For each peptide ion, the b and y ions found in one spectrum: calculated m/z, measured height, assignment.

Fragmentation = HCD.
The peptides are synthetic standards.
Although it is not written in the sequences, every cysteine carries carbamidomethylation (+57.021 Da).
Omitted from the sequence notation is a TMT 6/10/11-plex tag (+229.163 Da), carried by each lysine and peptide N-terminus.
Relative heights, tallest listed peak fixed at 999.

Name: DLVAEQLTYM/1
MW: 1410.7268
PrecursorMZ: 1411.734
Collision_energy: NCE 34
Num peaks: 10
313.122 20 y2
345.197 579 b1
458.281 839 b2
557.350 999 b3
628.387 639 b4
757.429 779 b5
885.488 829 b6
998.572 280 b7
1099.620 120 b8
1262.683 20 b9

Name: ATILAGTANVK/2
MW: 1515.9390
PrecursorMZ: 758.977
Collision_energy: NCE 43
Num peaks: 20
301.207 559 b1
376.276 519 y1
402.255 999 b2
475.344 170 y2
515.339 689 b3
589.387 170 y3
628.423 490 b4
660.424 130 y4
699.460 210 b5
756.482 110 b6
761.472 50 y5
818.493 160 y6
857.529 80 b7
889.530 160 y7
928.567 30 b8
1002.615 90 y8
1042.609 60 b9
1115.699 10 y9
1141.678 10 b10
1216.746 10 y10

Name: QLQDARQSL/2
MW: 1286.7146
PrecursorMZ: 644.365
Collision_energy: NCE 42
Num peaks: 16
132.102 100 y1
219.134 80 y2
347.193 30 y3
358.229 619 b1
471.313 230 b2
503.294 50 y4
535.301 30 b7++
574.331 999 y5
578.817 50 b8++
599.371 210 b3
689.358 60 y6
714.398 719 b4
785.435 130 b5
817.416 90 y7
930.500 100 y8
941.537 20 b6

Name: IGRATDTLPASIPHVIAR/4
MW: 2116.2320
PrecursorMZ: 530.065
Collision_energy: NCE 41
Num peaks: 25
175.119 310 y1
246.156 80 y2
278.692 40 b3++
298.187 480 y5++
314.211 20 b4++
343.254 70 b1
346.714 280 y6++
359.240 340 y3
422.248 549 b6++
458.309 689 y4
472.772 450 b7++
529.314 999 b8++
530.817 80 y10++
577.840 380 b9++
595.367 430 y5
613.359 699 b10++
648.381 290 b17+++
656.875 490 b11++
692.420 849 y6
713.417 40 b12++
805.504 30 y7
843.489 90 b6
892.536 40 y8
944.536 50 b7
1057.620 120 b8

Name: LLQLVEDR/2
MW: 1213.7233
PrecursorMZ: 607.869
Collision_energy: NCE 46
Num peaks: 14
175.119 999 y1
290.146 410 y2
343.254 509 b1
419.188 50 y3
456.338 450 b2
518.257 50 y4
584.397 749 b3
631.341 70 y5
697.481 230 b4
759.400 50 y6
796.549 50 b5
872.484 80 y7
925.592 10 b6
1040.619 40 b7

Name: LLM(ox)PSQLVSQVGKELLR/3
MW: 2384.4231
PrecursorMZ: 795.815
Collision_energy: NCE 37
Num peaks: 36
175.119 440 y1
288.203 50 y2
343.254 669 b1
401.287 190 y3
444.297 10 y5++
456.338 669 b2
472.808 80 y6++
522.342 80 y7++
530.330 70 y4
586.372 100 y8++
603.374 519 b3
629.888 260 y9++
679.422 160 y10++
735.964 110 y11++
787.459 90 b5
799.993 110 y12++
843.509 70 y13++
887.588 50 y5
892.036 999 y14++
915.517 210 b6
944.609 370 y6
993.079 40 b14++
1022.095 60 y16++
1028.601 100 b7
1043.677 200 y7
1049.621 50 b15++
1106.163 60 b16++
1127.670 30 b8
1171.736 120 y8
1214.702 20 b9
1258.768 519 y9
1357.836 240 y10
1470.921 80 y11
1598.979 20 y12
1686.011 20 y13
1783.064 70 y14